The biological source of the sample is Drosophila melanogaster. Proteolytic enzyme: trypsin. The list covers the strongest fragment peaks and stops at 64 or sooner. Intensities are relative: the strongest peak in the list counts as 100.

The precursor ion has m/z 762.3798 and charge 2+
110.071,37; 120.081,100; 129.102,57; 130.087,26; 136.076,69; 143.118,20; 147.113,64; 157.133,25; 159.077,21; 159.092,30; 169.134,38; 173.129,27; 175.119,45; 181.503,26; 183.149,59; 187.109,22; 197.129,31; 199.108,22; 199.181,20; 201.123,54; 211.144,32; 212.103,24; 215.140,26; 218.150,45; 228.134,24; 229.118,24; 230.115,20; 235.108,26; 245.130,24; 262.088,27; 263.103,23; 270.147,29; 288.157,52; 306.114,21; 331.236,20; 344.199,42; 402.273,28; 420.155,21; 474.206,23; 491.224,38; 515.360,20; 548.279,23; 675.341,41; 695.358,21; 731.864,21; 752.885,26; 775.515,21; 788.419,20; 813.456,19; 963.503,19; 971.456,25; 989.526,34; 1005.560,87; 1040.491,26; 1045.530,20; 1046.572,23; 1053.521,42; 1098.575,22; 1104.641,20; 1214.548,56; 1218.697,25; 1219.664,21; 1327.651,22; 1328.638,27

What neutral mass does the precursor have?
1522.745 Da, found by subtracting 1.00728 from the m/z and multiplying the difference by 2.

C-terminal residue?
K = lysine.

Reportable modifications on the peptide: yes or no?
No, nothing to report.

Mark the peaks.
120.081 → immonium F
129.102 → y1-18
130.087 → y1-17
147.113 → y1
159.092 → immonium W
169.134 → a2
197.129 → b2
548.279 → y4
695.358 → y5
971.456 → y7
1214.548 → y9
1327.651 → y10

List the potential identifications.
VPLNEFEFSWQK (99%)